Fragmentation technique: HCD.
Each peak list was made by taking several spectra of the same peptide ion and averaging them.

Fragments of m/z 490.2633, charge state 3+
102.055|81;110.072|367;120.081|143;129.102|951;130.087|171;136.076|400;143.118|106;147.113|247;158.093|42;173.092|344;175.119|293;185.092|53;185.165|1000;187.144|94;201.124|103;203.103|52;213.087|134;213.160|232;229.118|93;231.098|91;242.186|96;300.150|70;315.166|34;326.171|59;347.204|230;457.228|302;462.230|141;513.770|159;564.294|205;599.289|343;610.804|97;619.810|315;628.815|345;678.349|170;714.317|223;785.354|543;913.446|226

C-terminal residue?
R, that is, arginine.

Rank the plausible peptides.
LVETLKADHDATR (prob. 0.99)

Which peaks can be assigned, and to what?
y1 (175.119), y3 (347.204), y4 (462.230), y5 (599.289), y5(2+) (300.150), y6 (714.317), y7 (785.354), y8 (913.446), y8(2+) (457.228), y9(2+) (513.770), y10(2+) (564.294), y11(2+) (628.815), y12(2+) (678.349), b2 (213.160), y1-NH3 (158.093), y11-H2O(2+) (619.810), a2 (185.165), int(AT) (173.092), int(VE-CO) (201.124), int(ET-CO) (203.103), int(ET-H2O) (213.087), int(VE) (229.118), int(ET) (231.098), int(LK) (242.186), int(KAD) (315.166), imm E (102.055), imm H (110.072)

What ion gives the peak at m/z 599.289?
At m/z 599.289: y5, corresponding to the last 5 residues (HDATR), charge 1+.

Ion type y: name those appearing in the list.
y1, y3, y4, y5, y6, y7, y8, y9, y10, y11 and y12.

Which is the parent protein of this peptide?
2',3'-cyclic-nucleotide 2'-phosphodiesterase/3'-nucleotidase (cpdB, P08331), residues 337 to 349.

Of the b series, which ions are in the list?
b2.